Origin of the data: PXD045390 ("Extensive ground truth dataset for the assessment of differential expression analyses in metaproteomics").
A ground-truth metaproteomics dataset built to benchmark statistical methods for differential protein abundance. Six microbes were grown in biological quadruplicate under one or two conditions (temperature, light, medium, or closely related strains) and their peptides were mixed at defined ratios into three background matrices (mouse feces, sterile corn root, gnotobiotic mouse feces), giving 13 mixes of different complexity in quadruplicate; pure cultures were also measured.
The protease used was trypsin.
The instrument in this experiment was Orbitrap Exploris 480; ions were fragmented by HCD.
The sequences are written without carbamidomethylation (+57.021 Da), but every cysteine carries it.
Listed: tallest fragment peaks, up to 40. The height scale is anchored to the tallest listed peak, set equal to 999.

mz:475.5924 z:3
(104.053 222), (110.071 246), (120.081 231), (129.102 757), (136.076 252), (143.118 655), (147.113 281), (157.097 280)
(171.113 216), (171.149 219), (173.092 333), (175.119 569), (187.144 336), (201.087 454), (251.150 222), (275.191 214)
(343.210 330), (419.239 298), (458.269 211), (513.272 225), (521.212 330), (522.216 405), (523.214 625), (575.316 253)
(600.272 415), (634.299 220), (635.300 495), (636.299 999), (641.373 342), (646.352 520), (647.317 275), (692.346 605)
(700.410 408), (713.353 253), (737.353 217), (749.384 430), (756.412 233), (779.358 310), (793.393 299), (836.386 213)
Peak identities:
y(1) +R	175.119
y(3) +PA	343.210
y(6) +GQL	641.373
b(5)	600.272
b(6) +I	713.353
Top candidate: NRAEEIAGQLPAR (very likely, 90%)
Modified residues: none
Elemental formula: C59H101N21O20
Calculated monoisotopic mass: 1423.7532 Da
Mass error: +1.5 ppm
Explained intensity: 13%
Cleavages seen: 5 of 12
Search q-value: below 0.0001
Neutral mass: 1423.755 Da
Order not fixed by the main ion series: N1-E5, G8-L10, P11-A12